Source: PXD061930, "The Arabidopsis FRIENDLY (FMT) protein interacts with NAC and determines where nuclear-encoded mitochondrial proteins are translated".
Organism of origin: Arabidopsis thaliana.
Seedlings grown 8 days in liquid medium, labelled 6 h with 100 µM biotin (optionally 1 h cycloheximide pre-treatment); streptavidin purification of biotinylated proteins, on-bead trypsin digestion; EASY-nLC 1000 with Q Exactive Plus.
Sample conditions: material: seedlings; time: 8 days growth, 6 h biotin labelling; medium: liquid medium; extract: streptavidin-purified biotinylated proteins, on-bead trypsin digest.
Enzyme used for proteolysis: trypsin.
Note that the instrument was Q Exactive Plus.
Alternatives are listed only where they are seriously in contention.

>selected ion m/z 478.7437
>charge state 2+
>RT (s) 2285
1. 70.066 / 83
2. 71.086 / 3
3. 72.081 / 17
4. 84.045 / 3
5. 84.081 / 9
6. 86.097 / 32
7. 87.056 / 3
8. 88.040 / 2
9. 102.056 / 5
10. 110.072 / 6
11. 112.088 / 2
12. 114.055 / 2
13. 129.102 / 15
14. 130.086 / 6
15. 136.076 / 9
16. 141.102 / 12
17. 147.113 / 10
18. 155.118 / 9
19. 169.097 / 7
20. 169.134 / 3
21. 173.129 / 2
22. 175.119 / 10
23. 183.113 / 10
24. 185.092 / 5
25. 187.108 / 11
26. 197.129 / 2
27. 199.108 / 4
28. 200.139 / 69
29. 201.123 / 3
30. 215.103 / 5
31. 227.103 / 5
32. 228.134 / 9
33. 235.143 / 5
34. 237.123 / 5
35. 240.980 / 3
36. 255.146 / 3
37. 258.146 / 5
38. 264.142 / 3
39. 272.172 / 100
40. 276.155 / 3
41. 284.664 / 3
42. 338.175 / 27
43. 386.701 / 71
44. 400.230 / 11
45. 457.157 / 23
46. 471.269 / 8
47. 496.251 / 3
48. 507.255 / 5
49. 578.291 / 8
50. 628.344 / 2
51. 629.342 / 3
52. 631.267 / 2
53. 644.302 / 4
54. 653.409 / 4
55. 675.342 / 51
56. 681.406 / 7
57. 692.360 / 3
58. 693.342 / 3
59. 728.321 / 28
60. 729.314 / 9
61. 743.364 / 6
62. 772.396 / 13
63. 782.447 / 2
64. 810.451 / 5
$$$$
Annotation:
  175.119 y1
  507.255 y5
  578.291 y6
  675.342 y7
  338.175 y7²⁺
  772.396 y8
  386.701 y8²⁺
  114.055 b1
  185.092 b2
  70.066 immonium P
  112.088 immonium R-NH3
Putative peptide: (ac)-AAPPASSSAR
Estimated confidence: 99%
PTMs: acetylation on the N-terminus; Monoisotopic mass: 955.4723 Da; Precursor mass error: +0.6 ppm; Backbone bonds with an ion: 6 of 9; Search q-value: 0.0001; Neutral mass: 955.473 Da; Order not fixed by the main ion series: S6-A9